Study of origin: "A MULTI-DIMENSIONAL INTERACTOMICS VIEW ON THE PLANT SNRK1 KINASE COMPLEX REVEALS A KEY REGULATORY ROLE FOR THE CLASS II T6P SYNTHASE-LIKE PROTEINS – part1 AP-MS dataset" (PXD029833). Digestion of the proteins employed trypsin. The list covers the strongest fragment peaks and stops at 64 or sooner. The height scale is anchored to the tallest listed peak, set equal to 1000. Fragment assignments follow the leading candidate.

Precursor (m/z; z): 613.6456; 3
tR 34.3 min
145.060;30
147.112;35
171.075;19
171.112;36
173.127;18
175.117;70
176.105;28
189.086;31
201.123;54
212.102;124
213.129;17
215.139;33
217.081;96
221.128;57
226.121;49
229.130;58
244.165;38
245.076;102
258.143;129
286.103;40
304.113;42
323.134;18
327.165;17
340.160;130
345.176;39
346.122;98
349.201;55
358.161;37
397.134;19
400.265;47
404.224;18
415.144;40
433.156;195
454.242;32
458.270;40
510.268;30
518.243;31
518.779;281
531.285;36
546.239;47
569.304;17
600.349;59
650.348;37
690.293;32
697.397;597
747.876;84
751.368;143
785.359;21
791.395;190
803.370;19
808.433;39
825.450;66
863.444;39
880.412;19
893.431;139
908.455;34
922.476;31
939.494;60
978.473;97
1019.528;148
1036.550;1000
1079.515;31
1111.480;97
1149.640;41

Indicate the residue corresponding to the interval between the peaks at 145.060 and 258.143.
They sit 113.083 apart, and that matches leucine or isoleucine (L/I) (residue mass 113.084).

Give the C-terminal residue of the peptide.
Lysine, symbol K.

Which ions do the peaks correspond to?
147.11 is y1 +K, 244.17 is y2 +P, 400.27 is y3 +R, 600.35 is y5 +AE, 697.40 is y6 +P, 349.20 is y6^2, 825.45 is y7 +Q, 939.49 is y8 +N, 1036.55 is y9 +P, 518.78 is y9^2, 1149.64 is y10 +I, 747.88 is y13^2 +TDE, 791.40 is y14^2 +S, 145.06 is b2 +SG, 258.14 is b3 +L, 345.18 is b4 +S, 690.29 is b7 +TDE, 803.37 is b8 +I, 808.43 is y7-NH3, 404.22 is y7-H2O^2, 922.48 is y8-NH3, 1019.53 is y9-NH3, 510.27 is y9-NH3^2, 327.17 is b4-H2O, 785.36 is b8-H2O, 171.08 is internal-ST-H2O, 171.11 is internal-GL, 173.13 is internal-LS-CO, 189.09 is internal-ST, 201.12 is internal-LS, 212.10 is internal-PN, 217.08 is internal-TD, 245.08 is internal-DE, 286.10 is internal-STD-H2O, 304.11 is internal-STD, 340.16 is internal-PNQ, 346.12 is internal-TDE, 358.16 is internal-DEI, 433.16 is internal-STDE, 454.24 is internal-PAER

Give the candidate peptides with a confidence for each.
SGLSTDEIPNQPAERPK
Confidence: 0.99
Other possibilities: -

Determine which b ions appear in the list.
b2, b3, b4, b7 and b8.